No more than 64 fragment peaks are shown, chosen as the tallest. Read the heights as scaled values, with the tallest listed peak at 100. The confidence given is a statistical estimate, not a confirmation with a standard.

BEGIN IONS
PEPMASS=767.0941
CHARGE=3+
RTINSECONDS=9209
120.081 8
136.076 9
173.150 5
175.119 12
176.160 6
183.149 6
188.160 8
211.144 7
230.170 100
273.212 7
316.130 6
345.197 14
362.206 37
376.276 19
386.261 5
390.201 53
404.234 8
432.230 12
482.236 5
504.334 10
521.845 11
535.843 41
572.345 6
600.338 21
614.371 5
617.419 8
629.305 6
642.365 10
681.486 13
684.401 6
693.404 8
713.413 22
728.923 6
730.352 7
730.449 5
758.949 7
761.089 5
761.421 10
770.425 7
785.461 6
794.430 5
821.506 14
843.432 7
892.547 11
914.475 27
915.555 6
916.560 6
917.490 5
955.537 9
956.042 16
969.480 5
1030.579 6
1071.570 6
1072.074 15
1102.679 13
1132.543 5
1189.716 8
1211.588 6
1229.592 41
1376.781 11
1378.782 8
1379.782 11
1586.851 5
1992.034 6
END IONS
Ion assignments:
- Imm-F, 120.08
- Imm-Y, 136.08
- y1, 175.12
- int(PL-CO), 183.15
- int(PL), 211.14
- cleaved tag, 230.17
- int(PW[+31.9898]), 316.13
- a1, 362.21
- b1, 390.20
- y4, 482.24
- b5++, 535.84
- a3, 572.35
- b3, 600.34
- y5, 629.31
- int(PLLK[+229.1629]), 681.49
- b7-H2O++, 684.40
- b7++, 693.40
- b8++, 728.92
- y6, 730.35
- prec-H2O+++, 761.09
- prec-NH3+++, 761.42
- b9++, 785.46
- y7, 843.43
- y8, 914.48
- y14++, 955.54
- y14++ isotope, 956.04
- y9, 1132.54
- y10-H2O, 1211.59
- y10, 1229.59
- y11, 1586.85
Rank 1: [+229.1629]-C[+57.0215]PLLK[+229.1629]PW[+31.9898]ALTFSYGR
Match confidence: 90%
Bonds covered: 11 of 14
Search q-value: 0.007
Measured neutral mass: 2298.260 Da
Residues the ladder does not order: P2-L3, S12-G14

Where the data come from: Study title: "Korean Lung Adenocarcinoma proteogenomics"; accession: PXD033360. Material from Homo sapiens was analysed. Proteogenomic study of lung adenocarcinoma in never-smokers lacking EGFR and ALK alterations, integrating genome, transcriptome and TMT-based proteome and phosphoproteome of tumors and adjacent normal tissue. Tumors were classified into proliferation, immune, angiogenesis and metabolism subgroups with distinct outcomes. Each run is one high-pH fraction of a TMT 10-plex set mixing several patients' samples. Recorded for this sample: material: lung tissue; clinical group: never-smoker lung adenocarcinoma without EGFR or ALK alteration; extract: tryptic peptides, high-pH reversed-phase fraction, global proteome; fraction: 10. The peptides result from digestion with trypsin. MS2 spectra: HCD, acquired on Q Exactive.